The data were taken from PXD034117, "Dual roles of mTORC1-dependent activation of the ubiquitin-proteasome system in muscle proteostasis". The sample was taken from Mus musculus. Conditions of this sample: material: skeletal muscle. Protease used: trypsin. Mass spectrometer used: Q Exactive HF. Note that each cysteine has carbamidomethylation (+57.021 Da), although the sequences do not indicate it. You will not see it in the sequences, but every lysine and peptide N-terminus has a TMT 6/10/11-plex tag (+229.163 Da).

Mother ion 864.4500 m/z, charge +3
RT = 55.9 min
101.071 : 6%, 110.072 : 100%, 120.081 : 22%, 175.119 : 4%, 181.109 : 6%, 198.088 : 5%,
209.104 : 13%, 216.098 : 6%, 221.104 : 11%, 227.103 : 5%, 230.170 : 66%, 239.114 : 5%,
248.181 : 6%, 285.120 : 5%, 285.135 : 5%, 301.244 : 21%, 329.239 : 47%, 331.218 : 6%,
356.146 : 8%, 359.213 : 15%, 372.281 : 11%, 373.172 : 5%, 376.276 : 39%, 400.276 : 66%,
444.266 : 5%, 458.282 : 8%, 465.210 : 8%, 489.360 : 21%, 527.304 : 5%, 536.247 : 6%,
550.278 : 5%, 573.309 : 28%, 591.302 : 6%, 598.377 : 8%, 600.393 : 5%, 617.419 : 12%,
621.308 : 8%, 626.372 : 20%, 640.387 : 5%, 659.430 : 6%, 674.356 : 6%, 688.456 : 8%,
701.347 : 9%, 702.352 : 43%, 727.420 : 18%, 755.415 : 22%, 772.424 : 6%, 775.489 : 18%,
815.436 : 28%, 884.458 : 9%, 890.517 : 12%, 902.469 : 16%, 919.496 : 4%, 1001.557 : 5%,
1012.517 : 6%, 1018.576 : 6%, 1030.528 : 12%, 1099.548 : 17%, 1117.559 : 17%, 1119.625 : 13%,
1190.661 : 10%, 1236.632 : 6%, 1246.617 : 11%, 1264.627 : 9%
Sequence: EVDELSQSFHATQDSAQLK
Certainty: very high
Precursor error: +0.0 ppm
Intensity explained: 66%
Bonds covered: 18 of 18
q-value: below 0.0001
Source protein: Protein Niban 1 (Niban1, Q3UW53)
Observed mass: 2590.328 Da
Marked peaks: imm. H at 110.072, whole tag at 230.170, b4 at 702.352, y1 at 376.276, b5 at 815.436, b3 at 573.309, imm. F at 120.081, y2 at 489.360, y5 at 775.489, b8 at 1117.559, b8-H2O at 1099.548, b6 at 902.469, b1 at 359.213, y8 at 1119.625, internal HA at 209.104, b7 at 1030.528, y3 at 617.419, y6 at 890.517, b9-H2O at 1246.617, y9 at 1190.661, b6-H2O at 884.458, b10^2 at 701.347, b9 at 1264.627, b2 at 458.282, y4 at 688.456, a4 at 674.356, internal SQ at 216.098, b7-H2O at 1012.517, y7 at 1018.576, imm. Q at 101.071, a1 at 331.218, internal HA-CO at 181.109, a9 at 1236.632, y7-NH3 at 1001.557, internal SQ-H2O at 198.088, y3-NH3 at 600.393, internal FH at 285.135